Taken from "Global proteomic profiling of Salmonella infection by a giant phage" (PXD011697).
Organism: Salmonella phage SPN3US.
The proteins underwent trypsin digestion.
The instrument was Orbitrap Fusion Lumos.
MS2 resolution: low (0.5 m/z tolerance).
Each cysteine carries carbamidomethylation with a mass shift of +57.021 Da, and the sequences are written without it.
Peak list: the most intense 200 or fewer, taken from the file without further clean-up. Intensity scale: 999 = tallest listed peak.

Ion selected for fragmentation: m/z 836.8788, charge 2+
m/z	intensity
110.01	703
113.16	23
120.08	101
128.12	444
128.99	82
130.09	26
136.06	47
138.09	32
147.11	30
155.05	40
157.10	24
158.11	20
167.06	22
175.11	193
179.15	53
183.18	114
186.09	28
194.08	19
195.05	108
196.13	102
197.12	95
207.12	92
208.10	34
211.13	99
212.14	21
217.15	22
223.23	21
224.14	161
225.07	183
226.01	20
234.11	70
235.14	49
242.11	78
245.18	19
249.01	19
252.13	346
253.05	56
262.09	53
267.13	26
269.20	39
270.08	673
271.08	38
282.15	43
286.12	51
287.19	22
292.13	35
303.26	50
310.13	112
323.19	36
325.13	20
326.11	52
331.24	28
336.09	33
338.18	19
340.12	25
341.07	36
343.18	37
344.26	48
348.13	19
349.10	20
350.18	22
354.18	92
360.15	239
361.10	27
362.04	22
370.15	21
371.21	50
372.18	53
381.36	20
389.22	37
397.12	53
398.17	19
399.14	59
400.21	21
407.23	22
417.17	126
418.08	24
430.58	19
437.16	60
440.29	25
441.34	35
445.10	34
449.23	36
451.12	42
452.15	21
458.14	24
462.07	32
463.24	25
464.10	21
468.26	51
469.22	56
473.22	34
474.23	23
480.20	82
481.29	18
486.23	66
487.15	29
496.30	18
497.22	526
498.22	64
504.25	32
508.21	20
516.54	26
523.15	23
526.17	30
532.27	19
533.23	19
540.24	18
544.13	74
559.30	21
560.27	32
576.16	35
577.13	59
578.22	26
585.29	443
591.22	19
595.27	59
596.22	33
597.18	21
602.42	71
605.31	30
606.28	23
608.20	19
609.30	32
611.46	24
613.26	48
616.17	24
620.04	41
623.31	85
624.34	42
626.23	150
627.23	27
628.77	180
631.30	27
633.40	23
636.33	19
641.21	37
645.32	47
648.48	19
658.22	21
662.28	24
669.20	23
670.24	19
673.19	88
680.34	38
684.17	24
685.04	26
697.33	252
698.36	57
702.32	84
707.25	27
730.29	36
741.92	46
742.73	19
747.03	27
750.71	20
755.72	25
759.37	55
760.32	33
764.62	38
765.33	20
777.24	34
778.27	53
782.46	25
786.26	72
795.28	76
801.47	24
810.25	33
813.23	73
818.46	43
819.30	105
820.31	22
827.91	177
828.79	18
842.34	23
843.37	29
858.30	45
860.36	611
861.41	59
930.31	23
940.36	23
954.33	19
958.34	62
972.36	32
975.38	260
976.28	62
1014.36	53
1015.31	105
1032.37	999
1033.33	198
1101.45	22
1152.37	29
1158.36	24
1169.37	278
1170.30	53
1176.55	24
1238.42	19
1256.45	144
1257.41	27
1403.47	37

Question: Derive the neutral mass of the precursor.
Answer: Applying (m/z − 1.00728) × 2 yields 1671.743 Da.

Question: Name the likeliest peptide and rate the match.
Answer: [Acetyl]-LNFSHGDYAEHGQR [high]

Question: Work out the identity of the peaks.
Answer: y9 at 1032.37, imm H at 110.01, b2 at 270.08, y7 at 860.36, y4 at 497.22, a1 at 128.12, y10(2+) at 585.29, b2-H2O at 252.13, y10 at 1169.37, y8 at 975.38, y6 at 697.33, y3 at 360.15, y9 13C at 1033.33, y1 at 175.11, y11(2+) at 628.77, precursor-H2O(2+) at 827.91, y5 at 626.23, y11 at 1256.45, b3 at 417.17, y9-NH3 at 1015.31, imm F at 120.08, b5-H2O at 623.31, y12(2+) at 702.32, y4-NH3 at 480.20, a2 at 242.11, b7-H2O at 795.28, b7 at 813.23, b4-H2O at 486.23, y4 13C at 498.22, y7 13C at 861.41, b3-H2O at 399.14, y9-H2O at 1014.36, y10 13C at 1170.30, y2-NH3 at 286.12, a5 at 613.26, imm Y at 136.06, a3 at 389.22, b5 at 641.21, y3-NH3 at 343.18, b4 at 504.25, y7-NH3 at 843.37, y3 13C at 361.10, y5 13C at 627.23, y11 13C at 1257.41, b3 13C at 418.08, b10 at 1176.55, y1-H2O at 157.10, y7-H2O at 842.34, y4-NH3 13C at 481.29